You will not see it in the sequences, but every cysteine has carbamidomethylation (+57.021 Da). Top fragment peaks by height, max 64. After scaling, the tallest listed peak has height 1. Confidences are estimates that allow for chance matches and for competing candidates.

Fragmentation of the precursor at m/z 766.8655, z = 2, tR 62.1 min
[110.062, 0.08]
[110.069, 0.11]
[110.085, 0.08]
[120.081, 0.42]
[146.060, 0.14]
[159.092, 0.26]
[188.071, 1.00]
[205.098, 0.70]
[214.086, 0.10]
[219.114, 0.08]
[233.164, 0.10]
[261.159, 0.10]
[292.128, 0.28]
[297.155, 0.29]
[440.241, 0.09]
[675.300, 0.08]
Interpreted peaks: 205.098: y1; 292.128: y2; 675.300: y6; 261.159: b2; 233.164: a2; 297.155: internal-PAQ; 120.081: F immonium; 159.092: W immonium
Peptide: FLGFFM[Oxidation]VPAQSSW
Probability: 0.85
PTMs: oxidation on M6
Calculated mass: 1531.7170 Da
Precursor error: -0.3 ppm
Cleavages seen: 4 of 12
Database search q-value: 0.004

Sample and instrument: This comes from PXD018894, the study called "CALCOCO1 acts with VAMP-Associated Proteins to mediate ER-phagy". Source organism: Homo sapiens. Sample conditions: strain: Flp-In T-REx HEK293; material: cell lysate; genotype: stable expression of EGFP-CALCOCO1; treatment: bait: EGFP-CALCOCO1; extract: GFP immunoprecipitate. Protein cleavage by trypsin. These are HCD spectra acquired on Q Exactive.